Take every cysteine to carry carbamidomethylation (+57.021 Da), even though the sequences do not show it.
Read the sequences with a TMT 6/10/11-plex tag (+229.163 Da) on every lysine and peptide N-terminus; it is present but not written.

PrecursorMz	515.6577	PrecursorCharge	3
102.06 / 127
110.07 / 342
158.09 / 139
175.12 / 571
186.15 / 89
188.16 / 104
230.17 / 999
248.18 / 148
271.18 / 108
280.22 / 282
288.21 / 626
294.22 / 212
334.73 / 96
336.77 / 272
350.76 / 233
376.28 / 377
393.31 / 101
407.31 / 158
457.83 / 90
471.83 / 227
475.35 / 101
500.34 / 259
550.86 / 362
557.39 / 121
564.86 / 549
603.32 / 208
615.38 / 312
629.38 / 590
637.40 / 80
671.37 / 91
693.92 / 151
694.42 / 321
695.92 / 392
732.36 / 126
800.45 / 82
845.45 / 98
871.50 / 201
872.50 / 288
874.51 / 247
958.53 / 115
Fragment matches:
175.12	y1 +R
288.21	y2 +I
603.32	y5 +GEE
732.36	y6 +E
845.45	y7 +L
958.53	y8 +L
294.22	b1^2 +K
350.76	b2^2 +L
407.31	b3^2 +L
471.83	b4^2 +E
500.34	b5^2 +G
564.86	b6^2 +E
629.38	b7^2 +E
158.09	y1-NH3
271.18	y2-NH3
102.06	E immonium
230.17	cleaved tag
Rank 1: KLLEGEEIR (almost certain)
Mods: only the fixed ones; Molecular formula: C63[13C]8H123N15[15N]2O20; Monoisotopic mass: 1543.9339 Da; Bonds covered: 8 of 8; Protein match: Keratin, type II cytoskeletal 1 (Krt1, P04104); Location: 492-500; Measured neutral mass: 1543.951 Da; Residues the ladder does not order: none

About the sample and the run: Conditions of this sample: organism: Mus musculus; material: skin; treatment: vehicle (propylene glycol, ethanol, water); time: 1 week; fraction: 4. Digest: trypsin. Spectra from Q Exactive, fragmentation method HCD.